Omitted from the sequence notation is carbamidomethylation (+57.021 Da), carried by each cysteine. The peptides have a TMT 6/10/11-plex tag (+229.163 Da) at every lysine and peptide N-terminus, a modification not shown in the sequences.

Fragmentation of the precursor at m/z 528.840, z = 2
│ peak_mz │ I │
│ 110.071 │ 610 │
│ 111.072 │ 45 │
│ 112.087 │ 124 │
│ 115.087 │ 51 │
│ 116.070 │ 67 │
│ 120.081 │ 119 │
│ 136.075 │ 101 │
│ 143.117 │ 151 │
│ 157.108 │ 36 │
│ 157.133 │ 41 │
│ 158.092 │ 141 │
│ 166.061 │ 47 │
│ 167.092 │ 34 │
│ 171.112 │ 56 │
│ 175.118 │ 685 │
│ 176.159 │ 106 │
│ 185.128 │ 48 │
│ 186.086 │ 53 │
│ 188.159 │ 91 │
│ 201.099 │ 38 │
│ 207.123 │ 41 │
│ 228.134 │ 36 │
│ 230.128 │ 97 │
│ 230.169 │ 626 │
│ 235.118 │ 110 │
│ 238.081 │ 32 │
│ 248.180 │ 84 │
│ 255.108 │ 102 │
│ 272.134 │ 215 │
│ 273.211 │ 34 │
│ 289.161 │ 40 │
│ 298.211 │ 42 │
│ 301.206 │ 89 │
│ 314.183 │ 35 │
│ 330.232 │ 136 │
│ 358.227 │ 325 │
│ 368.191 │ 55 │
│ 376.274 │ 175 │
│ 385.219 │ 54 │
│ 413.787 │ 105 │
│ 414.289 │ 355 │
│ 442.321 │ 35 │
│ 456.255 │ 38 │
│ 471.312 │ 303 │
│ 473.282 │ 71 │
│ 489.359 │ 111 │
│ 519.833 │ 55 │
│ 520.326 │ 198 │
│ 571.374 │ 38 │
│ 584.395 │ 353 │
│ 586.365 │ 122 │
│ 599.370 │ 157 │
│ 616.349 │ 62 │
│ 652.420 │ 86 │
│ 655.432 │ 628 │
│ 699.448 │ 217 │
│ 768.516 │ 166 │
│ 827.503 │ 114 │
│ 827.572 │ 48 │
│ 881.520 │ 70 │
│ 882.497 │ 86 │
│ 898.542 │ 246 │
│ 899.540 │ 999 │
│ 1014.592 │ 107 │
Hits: {"QLLALNR": "99%"}
Chemical formula: C44[13C]4H86N13[15N]O12
Calculated mass: 1055.6654 Da
Source protein: Uncharacterized protein (NEMVEDRAFT_v1g215773, A7SQD4)
Position in protein: 301-307
Precursor neutral mass: 1055.665 Da
Assignments:
112.09,immonium R-NH3
157.11,y1-H2O+
158.09,y1-NH3+
175.12,y1+
230.17,cleaved tag
272.13,y2-NH3+
289.16,y2+
298.21,internal-LLA
330.23,a1+
358.23,b1+
385.22,y3-NH3+
456.26,y4-NH3+
471.31,b2+
473.28,y4+
519.83,precursor-H2O++
520.33,precursor-NH3++
584.40,b3+
586.37,y5+
655.43,b4+
699.45,y6+
768.52,b5+

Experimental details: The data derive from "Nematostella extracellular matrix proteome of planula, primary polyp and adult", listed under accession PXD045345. organism=Nematostella vectensis. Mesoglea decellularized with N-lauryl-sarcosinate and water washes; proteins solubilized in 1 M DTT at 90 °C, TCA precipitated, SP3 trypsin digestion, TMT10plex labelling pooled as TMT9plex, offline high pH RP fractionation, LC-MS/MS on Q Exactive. Experimental condition: material: decellularized mesoglea (extracellular matrix). The peptides result from digestion with trypsin. The instrument used was Q Exactive.